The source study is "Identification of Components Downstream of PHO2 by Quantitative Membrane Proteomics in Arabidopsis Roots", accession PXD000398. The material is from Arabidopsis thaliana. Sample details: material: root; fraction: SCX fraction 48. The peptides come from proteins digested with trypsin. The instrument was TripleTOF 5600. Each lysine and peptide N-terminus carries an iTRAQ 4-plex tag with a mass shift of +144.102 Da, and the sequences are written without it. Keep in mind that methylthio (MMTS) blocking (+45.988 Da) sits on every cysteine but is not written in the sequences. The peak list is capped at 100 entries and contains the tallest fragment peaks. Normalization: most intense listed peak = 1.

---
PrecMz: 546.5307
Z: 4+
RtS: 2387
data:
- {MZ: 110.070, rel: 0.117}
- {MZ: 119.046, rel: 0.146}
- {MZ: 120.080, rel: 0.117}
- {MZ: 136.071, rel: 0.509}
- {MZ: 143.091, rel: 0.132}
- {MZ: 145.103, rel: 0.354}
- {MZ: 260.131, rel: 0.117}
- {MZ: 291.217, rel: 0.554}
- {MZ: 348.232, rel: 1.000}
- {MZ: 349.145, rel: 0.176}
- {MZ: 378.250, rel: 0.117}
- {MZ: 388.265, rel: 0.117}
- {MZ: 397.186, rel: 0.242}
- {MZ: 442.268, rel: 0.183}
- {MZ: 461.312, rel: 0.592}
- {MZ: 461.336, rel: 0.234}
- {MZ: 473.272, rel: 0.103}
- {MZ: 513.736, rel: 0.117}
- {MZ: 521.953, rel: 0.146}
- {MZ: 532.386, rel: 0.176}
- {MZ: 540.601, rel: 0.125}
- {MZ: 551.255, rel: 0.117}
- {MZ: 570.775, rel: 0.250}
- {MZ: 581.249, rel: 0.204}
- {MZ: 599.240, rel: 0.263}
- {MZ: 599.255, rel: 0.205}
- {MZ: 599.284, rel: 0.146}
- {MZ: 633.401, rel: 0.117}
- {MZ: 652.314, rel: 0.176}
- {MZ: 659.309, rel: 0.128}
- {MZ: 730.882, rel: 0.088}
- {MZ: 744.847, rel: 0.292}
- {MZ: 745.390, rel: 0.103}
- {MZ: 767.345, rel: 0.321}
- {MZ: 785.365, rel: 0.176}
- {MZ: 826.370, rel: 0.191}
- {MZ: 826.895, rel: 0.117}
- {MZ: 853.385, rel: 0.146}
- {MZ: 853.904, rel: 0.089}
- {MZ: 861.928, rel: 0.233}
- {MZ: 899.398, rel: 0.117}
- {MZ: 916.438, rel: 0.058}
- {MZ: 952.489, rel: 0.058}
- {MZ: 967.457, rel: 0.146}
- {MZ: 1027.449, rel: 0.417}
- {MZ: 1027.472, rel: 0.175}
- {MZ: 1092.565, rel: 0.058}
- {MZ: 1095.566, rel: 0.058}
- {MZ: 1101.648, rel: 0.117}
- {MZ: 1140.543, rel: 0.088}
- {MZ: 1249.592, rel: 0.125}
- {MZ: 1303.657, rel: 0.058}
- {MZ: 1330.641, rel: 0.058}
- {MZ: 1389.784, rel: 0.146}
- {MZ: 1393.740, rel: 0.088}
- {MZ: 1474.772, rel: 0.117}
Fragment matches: {"348.232": "y2", "461.312": "y3", "291.217": "y1", "1027.449": "b8", "767.345": "b6-18", "744.847": "b12(2+)", "570.775": "b9(2+)", "599.255": "b4", "581.249": "b4-18", "826.370": "b13(2+)", "652.314": "b10(2+)", "785.365": "b6", "853.385": "b14-17(2+)", "110.070": "imm. H", "899.398": "b7", "1140.543": "b9"}
Proposed peptides:
#1 DHSDVSNQLYANYAIGK	99%
PTMs: only the fixed ones
Molecular formula: C90[13C]6H147N25[15N]2O31
Mass error: +1.8 ppm
Explained intensity: 46%
Neutral mass: 2182.094 Da